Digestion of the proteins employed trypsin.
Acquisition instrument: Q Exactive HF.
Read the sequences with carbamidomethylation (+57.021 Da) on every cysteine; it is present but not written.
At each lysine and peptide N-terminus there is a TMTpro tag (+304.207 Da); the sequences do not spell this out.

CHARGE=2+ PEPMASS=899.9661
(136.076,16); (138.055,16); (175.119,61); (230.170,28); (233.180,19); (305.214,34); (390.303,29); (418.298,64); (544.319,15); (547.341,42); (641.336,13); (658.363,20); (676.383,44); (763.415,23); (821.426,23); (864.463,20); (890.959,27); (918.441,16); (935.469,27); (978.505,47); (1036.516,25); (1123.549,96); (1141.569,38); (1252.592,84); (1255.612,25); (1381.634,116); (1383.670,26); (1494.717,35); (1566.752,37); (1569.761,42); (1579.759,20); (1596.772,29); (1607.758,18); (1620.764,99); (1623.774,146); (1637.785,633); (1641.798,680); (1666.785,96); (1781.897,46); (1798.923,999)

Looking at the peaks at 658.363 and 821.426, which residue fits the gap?
The gap equals 163.063 and corresponds to tyrosine (Y), which has a residue mass of 163.063.

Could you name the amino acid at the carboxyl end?
Arginine, R.

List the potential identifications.
LEESTNYNQQLR
Confidence in the match: 99%

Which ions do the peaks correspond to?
{"parent+": 1798.923, "y11+": 1381.634, "y9+": 1123.549, "y10+": 1252.592, "b1+": 418.298, "y1+": 175.119, "b6+": 978.505, "b3+": 676.383, "b2+": 547.341, "b7+": 1141.569, "whole tag": 305.214, "a1+": 390.303, "parent-H2O++": 890.959, "y7+": 935.469, "b9+": 1383.670, "b8+": 1255.612, "y8+": 1036.516, "b4+": 763.415, "y6+": 821.426, "b5+": 864.463, "y5+": 658.363, "y7-NH3+": 918.441, "imm(Y)": 136.076, "y4+": 544.319, "y5-NH3+": 641.336}